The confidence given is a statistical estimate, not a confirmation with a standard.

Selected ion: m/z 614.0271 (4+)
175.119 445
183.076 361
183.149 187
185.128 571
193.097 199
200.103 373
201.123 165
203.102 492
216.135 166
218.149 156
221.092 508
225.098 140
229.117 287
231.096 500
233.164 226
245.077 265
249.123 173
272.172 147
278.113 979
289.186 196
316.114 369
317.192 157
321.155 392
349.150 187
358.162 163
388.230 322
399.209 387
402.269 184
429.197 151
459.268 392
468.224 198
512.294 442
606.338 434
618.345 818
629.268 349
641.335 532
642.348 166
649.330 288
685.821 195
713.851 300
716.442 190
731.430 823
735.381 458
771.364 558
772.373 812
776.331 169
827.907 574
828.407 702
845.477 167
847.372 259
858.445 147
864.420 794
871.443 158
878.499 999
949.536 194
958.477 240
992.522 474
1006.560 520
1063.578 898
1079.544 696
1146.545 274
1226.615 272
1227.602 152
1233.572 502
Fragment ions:
175.12  y1
399.21  y3
512.29  y4
641.34  y5
772.37  y6
871.44  y7
958.48  y8
1146.55  y10
1233.57  y11
685.82  y12²⁺
200.10  b2
183.08  b2-NH3
Call: AQTEFLDYN[Deamidated]HSGMSVMELSHR (0.65); alternatively AQTEFLDYNHSGMSVMELSHR as its M+1 isotope (0.20)
From protein: Phosphoserine aminotransferase (serC, Q8DSV3); Taxon: Streptococcus mutans

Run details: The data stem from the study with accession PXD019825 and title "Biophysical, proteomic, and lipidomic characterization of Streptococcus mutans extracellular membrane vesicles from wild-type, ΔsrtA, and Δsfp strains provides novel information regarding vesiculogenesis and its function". Sampled organism(s): Streptococcus mutans serotype C. Proteins were digested with trypsin. For these measurements the instrument was Q Exactive HF.